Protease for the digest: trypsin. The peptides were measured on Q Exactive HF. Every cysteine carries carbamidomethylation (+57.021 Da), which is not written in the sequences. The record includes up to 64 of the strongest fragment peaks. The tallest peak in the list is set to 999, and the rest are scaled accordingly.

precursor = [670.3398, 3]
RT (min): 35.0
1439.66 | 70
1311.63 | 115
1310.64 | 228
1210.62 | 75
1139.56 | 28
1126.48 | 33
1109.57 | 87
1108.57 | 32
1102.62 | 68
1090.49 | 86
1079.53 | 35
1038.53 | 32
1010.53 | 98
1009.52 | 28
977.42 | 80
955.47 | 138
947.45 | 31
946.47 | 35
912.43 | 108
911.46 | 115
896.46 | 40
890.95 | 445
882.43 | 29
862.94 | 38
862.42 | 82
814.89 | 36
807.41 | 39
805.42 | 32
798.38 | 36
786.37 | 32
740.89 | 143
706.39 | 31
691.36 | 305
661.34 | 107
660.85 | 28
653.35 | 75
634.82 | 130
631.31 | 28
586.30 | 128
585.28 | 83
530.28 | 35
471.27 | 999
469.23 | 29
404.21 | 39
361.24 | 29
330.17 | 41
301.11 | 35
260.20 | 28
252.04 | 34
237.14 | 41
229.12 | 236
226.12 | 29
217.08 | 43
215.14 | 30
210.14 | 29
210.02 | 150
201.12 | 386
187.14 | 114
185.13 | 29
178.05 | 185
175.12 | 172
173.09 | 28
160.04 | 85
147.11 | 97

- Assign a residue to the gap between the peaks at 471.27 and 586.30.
  The match is aspartate (D): gap 115.03, residue mass 115.03.

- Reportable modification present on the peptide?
  Nope.

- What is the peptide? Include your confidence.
  VEGNEVLVTRPNDDPQAR
Assignment confidence: very strong, 99%

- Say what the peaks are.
    471.27 y4
  890.95 y16^2
  201.12 a2
  691.36 y12^2
  229.12 b2
  175.12 y1
  740.89 y13^2
  955.47 y17^2
  634.82 y11^2
  586.30 y5
  912.43 y8
  585.28 y10^2
  946.47 y17-H2O^2
  301.11 internal EGN
  805.42 y14^2
  882.43 b16^2
  226.12 internal PQ

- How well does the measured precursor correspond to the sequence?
  Calc. m/z 670.3397, error +0.1 ppm.

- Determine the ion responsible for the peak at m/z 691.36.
  Assignment for m/z 691.36: y12^2, i.e. the last 12 residues (LVTRPNDDPQAR), charge 2+.